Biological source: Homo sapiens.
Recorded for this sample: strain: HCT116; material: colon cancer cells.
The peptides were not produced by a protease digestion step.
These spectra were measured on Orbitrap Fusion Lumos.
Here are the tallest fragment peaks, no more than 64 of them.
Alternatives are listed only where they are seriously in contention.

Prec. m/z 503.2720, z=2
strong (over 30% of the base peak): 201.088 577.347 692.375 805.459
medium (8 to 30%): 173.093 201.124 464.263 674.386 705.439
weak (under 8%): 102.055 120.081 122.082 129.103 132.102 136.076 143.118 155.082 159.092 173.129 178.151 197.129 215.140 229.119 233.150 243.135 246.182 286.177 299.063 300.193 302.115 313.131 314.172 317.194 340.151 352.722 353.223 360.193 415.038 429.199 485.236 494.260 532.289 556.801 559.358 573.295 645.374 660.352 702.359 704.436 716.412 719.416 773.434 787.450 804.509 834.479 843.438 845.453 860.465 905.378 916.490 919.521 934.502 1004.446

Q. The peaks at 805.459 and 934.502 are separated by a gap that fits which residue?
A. The spacing of 129.043 matches glutamate (E), whose residue mass is 129.043.

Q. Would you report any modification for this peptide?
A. No.

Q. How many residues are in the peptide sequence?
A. Peptide length = 9 residues.

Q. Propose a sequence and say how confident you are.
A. AEIDLFRAA 0.99

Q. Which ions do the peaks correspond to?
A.
m/z 692.375: y6+
m/z 805.459: y7+
m/z 577.347: y5+
m/z 201.088: b2+
m/z 464.263: y4+
m/z 173.093: a2+
m/z 201.124: int ID-CO
m/z 229.119: int ID
m/z 317.194: y3+
m/z 934.502: y8+
m/z 429.199: b4+
m/z 916.490: b8+
m/z 286.177: a3+
m/z 102.055: imm. E
m/z 215.140: int EI-CO
m/z 845.453: b7+
m/z 120.081: imm. F
m/z 314.172: b3+
m/z 532.289: int DLFR
m/z 787.450: y7-H2O+
m/z 243.135: int EI